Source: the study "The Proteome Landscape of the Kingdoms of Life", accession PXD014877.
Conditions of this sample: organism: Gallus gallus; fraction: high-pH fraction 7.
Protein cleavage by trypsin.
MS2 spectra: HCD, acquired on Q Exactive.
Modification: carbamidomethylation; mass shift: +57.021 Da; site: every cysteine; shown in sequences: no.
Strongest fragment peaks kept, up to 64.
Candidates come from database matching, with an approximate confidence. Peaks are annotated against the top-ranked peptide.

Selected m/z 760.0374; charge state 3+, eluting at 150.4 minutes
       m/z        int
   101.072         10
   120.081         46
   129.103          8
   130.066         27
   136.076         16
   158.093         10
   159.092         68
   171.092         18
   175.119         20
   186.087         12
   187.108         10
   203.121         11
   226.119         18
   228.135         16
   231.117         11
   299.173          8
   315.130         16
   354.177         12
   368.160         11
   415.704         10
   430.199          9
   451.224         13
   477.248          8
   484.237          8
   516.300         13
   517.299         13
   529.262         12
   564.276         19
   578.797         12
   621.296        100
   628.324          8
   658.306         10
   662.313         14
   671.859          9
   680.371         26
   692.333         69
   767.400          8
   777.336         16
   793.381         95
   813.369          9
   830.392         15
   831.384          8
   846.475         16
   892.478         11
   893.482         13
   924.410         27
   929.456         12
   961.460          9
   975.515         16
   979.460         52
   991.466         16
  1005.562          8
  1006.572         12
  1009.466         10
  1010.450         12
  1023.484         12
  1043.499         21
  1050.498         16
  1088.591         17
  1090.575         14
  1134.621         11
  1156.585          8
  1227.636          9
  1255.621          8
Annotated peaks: 175.12 y1 +R; 662.31 y6; 777.34 y7 +D; 924.41 y8 +F; 1023.48 y9 +V; 187.11 b2 +VS; 1255.62 b12; 158.09 y1-17; 1043.50 b20-18^2; 120.08 imm F
ID: VSM[Oxidation]ELGGHAPFIVFDSADVDR (0.90)
Modified residues: oxidation on M3
Calculated monoisotopic mass: 2277.0736 Da
Intensity explained: 15%
Bonds covered: 6 of 20
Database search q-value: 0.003
Protein: Succinate-semialdehyde dehydrogenase (ALDH5A1, A0A1D5PFY7)
Protein positions: 316-336
Species: Gallus gallus
Order not shown by the fragments: V1-S2, M3-I12, S16-D20